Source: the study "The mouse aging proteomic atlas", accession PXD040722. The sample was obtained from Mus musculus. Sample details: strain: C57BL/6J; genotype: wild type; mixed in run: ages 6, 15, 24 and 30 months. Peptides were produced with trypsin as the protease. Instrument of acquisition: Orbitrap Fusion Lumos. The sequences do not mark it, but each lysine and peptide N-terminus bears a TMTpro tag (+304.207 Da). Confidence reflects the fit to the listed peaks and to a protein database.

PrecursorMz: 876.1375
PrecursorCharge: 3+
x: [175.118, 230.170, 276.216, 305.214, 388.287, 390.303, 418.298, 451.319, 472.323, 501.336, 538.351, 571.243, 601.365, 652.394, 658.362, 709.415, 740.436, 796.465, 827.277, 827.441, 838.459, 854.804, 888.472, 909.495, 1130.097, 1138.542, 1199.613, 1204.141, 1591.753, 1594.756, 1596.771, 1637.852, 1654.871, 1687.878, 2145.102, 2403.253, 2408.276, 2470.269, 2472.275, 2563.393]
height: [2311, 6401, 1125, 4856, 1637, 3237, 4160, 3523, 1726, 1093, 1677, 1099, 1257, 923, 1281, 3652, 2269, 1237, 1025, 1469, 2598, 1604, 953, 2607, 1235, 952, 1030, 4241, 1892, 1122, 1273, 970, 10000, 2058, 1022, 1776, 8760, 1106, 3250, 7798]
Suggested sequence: LM[Oxidation]GSNEGEFKAEGNSK, 0.99
Monoisotopic mass: 2625.3890 Da | Precursor mass error: +0.6 ppm | Backbone bonds with an ion: 8 of 15 | Source protein: Collagen alpha-1(III) chain (Col3a1, P08121) | Residues the ladder does not order: M2-E8, F9-K10
What each peak is: intact tag 305.21, a1 390.30, b1 418.30, y1 451.32, b2-CH4SO 501.34, y2 538.35, y3 652.39, y4 709.42, y5 838.46, precursor-CH4SO 3+ 854.80, b6-CH4SO 888.47, y6 909.50, b8 1138.54, y15-CH4SO 2145.10